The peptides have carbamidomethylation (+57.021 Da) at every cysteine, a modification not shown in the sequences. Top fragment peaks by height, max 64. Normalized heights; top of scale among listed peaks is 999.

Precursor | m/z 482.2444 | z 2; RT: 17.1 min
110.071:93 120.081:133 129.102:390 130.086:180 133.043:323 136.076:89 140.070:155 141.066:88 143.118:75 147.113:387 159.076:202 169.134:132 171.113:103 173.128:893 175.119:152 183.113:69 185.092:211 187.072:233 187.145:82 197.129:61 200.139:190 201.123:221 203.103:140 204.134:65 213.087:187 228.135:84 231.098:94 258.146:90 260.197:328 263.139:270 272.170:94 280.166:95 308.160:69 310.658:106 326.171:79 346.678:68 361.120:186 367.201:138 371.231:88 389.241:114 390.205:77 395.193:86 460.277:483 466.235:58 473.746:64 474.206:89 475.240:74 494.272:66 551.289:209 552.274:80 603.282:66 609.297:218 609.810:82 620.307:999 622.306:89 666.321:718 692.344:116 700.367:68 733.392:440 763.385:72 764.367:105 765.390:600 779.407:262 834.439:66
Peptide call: ETLCAELK - confident
PTMs: only the fixed ones
Error: -0.0 ppm
Intensity explained: 41%
Bond coverage: 7 of 7
Observed mass: 962.474 Da
Assigned peaks: [(129.102, "y1-H2O"), (130.086, "y1-NH3"), (133.043, "immonium C(cam)"), (147.113, "y1"), (203.103, "a2"), (213.087, "b2-H2O"), (231.098, "b2"), (260.197, "y2"), (310.658, "y5^2"), (326.171, "b3-H2O"), (361.120, "int CAE"), (367.201, "y6^2"), (371.231, "y3-H2O"), (389.241, "y3"), (460.277, "y4"), (474.206, "int LCAE"), (603.282, "y5-NH3"), (620.307, "y5"), (733.392, "y6"), (834.439, "y7")]

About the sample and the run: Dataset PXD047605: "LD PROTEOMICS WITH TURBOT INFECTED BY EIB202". The sample was obtained from Scophthalmus maximus. Sample conditions: material: liver lipid droplets; time: 48 hours post-injection; treatment: PBS injection (control). Enzymatic digestion was performed using trypsin. Precursors were fragmented using HCD; instrument: Q Exactive HF.